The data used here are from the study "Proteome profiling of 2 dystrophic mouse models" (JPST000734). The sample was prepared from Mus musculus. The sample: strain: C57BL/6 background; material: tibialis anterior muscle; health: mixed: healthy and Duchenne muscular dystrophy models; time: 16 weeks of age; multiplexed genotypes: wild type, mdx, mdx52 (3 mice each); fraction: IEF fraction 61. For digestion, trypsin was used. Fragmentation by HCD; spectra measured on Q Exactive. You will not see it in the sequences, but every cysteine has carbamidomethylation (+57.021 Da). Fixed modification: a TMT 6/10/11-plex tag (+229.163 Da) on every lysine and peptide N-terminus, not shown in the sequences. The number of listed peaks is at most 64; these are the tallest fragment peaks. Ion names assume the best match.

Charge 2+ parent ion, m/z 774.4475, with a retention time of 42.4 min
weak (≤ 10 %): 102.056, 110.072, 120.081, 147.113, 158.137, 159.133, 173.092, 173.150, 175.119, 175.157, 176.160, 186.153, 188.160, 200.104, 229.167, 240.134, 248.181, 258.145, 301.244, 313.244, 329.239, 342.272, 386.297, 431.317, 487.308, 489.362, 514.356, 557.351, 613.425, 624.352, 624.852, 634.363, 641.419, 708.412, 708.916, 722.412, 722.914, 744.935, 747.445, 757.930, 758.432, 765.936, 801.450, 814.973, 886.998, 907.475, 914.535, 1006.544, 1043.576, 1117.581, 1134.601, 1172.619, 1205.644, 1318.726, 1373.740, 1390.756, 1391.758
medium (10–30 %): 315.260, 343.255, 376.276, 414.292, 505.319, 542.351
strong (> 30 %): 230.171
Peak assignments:
* 376.276 = y1 +K
* 505.319 = y2 +E
* 634.363 = y3 +E
* 747.445 = y4 +L
* 907.475 = y5 +C
* 1006.544 = y6 +V
* 1134.601 = y7 +Q
* 1205.644 = y8 +A
* 343.255 = b1 +I
* 414.292 = b2 +A
* 542.351 = b3 +Q
* 641.419 = b4 +V
* 801.450 = b5 +C
* 914.535 = b6 +L
* 1043.576 = b7 +E
* 1172.619 = b8 +E
* 487.308 = y2-H2O
* 1117.581 = y7-NH3
* 315.260 = a1
* 386.297 = a2
* 514.356 = a3
* 613.425 = a4
* 765.936 = parent-NH3²⁺
* 200.104 = int. AQ
* 102.056 = imm E
* 230.171 = tag ion
Sequence: IAQVCLEEK (very high)
PTMs: only the fixed ones
Elemental formula: C62[13C]8H120N14[15N]2O20S
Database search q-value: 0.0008
Protein: Protein furry homolog (Fry, E9Q8I9)
Taxon: Mus musculus
Measured neutral mass: 1546.880 Da
Residues the ladder does not order: none